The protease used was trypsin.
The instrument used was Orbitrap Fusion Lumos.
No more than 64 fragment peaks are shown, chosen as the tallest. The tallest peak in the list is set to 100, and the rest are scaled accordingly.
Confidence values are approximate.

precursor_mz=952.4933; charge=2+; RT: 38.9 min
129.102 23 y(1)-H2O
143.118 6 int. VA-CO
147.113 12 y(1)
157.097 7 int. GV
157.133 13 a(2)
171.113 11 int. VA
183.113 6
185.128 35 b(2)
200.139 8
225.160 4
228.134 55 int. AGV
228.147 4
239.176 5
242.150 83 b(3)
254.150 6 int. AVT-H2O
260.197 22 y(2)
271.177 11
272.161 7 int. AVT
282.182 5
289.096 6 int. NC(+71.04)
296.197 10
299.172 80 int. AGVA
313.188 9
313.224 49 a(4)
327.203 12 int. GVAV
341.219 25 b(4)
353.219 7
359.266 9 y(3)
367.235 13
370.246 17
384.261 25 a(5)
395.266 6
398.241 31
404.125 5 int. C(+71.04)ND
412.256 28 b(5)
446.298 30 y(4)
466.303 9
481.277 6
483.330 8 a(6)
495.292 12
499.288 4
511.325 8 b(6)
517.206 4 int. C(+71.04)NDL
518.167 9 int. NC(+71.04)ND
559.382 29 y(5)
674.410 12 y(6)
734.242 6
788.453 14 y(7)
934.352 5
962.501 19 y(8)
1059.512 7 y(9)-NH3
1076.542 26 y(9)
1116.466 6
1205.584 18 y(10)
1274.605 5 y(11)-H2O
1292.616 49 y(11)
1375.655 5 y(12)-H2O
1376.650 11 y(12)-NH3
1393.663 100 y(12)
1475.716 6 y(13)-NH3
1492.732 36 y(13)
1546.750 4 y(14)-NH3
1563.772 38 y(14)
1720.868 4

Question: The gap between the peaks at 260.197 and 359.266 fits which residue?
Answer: It works out to 99.069, which fits valine (V) (residue mass 99.068).

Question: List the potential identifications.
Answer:
1. IAGVAVTSENC(+71.04)NDLSVIK (strong, 90%)

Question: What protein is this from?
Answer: 50S ribosomal protein L7/L12 (PIOMA14_I_0250, A0A0S3UH83), residues 34 to 51 (not unique: other genes encoding it, 8).

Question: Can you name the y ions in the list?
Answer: y1, y2, y3, y4, y5, y6, y7, y8, y9, y10, y11, y12, y13 and y14.

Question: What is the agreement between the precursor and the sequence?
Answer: Calculated m/z: 952.4933; error: 0.0 ppm.